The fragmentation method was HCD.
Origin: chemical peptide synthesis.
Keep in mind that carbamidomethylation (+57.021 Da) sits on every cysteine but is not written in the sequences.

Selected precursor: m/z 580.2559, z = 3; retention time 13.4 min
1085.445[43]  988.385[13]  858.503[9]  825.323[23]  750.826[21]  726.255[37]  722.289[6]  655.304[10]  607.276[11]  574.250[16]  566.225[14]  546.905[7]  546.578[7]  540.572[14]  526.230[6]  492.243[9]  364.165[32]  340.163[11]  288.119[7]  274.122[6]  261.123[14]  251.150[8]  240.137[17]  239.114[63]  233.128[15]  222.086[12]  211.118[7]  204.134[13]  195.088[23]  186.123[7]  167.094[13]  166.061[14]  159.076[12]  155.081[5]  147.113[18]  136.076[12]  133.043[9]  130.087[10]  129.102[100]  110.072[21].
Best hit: THTGEKPYVCSDCGK
Probability: 99%
PTMs: only the fixed ones | Elemental formula: C71H111N21O26S2 | Theoretical neutral mass: 1737.7451 Da | Share of listed intensity explained: 77% | Order not fixed by the main ion series: T1-H2, G4-E5, S11-D12
What each peak is: y1-18 at 129.10 | b2 at 239.11 | y9 at 1085.45 | y6 at 726.26 | y3 at 364.17 | y7 at 825.32 | imm H at 110.07 | y13^2 at 750.83 | y1 at 147.11 | p-18^3 at 574.25 | internal PY-28 at 233.13 | internal PY at 261.12 | y5 at 566.23 | y2 at 204.13 | y8 at 988.39 | imm Y at 136.08 | internal TG at 159.08 | b3 at 340.16 | y10^2 at 607.28 | y1-17 at 130.09 | imm C(cam) at 133.04 | a2 at 211.12 | y2-18 at 186.12 | internal TGE at 288.12 | b5 at 526.23